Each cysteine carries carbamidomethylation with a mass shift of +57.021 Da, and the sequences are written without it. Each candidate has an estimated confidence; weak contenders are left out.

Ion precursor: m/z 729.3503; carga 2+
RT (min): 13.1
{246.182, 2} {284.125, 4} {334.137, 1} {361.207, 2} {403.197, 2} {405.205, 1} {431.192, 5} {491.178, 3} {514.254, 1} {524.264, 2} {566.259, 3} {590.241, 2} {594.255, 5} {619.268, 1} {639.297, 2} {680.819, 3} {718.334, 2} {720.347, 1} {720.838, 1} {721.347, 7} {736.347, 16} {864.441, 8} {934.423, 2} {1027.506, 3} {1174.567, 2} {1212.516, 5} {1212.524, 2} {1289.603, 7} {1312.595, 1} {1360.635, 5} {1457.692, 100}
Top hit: PADFYKPDYDVK
Estimated confidence: firm, 99%
Other possibilities: none close
PTMs: none; Formula: C69H96N14O21; Precursor error: -1.0 ppm; Backbone bonds with an ion: 10 of 11; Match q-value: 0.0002; From protein: beta-galactosidase (Amuc_0824, B2UQC2); Protein's organism: Akkermansia muciniphila; Precursor neutral mass: 1456.686 Da; Order not shown by the fragments: V11-K12
Peak labels:
ion	m/z
y2	246.18
y3	361.21
y4	524.26
y5	639.30
y6	736.35
y7	864.44
y8	1027.51
y8++	514.25
y9	1174.57
y10	1289.60
y11	1360.64
y11++	680.82
b3	284.13
b4	431.19
b5	594.26
b8	934.42
b10	1212.52
y6-H2O	718.33
a4	403.20
a5	566.26
prec-H2O++	720.35
prec-NH3++	720.84
prec	1457.69
int. ADF	334.14
int. PDYD	491.18
int. PDYDV	590.24

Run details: Sample organism: Akkermansia muciniphila ATCC BAA-835. Recorded for this sample: strain: ATCC BAA-835; treatment: monoculture; medium: BHI base medium; material: cell pellet; time: 24 h. enzyme=trypsin. Tandem mass spectra were obtained on timsTOF Pro.